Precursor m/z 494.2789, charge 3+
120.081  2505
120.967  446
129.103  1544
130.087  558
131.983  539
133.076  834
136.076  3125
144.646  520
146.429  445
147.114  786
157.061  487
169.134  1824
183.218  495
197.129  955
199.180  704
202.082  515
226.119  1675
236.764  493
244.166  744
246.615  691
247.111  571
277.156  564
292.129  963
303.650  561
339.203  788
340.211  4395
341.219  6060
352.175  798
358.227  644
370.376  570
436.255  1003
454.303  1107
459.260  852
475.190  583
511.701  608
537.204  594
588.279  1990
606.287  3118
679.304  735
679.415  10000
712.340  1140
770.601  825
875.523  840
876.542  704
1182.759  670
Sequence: YQNSLPVPQLPPK (99%)
Formula: C69H109N17O19 | Monoisotopic mass: 1479.8086 Da | Precursor error: +4.3 ppm | Share of listed intensity explained: 70% | Cleavages seen: 7 of 12 | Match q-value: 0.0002 | Species: Saccharomyces cerevisiae | Precursor neutral mass: 1479.815 Da | Order not shown by the fragments: Y1-Q2, N3-L5, P6-V7, P8-Q9
Peaks accounted for: 679.415 -> y6; 341.219 -> y3; 340.211 -> y6^2+; 136.076 -> imm Y; 606.287 -> b5; 588.279 -> b5-H2O; 169.134 -> int. PV-CO; 226.119 -> int. PQ; 129.103 -> y1-H2O; 454.303 -> y4; 436.255 -> int. PQLP; 292.129 -> b2; 197.129 -> int. PV; 875.523 -> y8; 339.203 -> int. PQL; 147.114 -> y1; 244.166 -> y2; 475.190 -> b4-H2O; 130.087 -> y1-NH3; 202.082 -> int. NS

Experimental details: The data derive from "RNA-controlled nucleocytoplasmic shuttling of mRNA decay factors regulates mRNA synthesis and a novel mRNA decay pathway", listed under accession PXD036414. Taxon: Saccharomyces cerevisiae. The protein sample was treated with trypsin for digestion. Fragmentation by HCD; spectra measured on Q Exactive.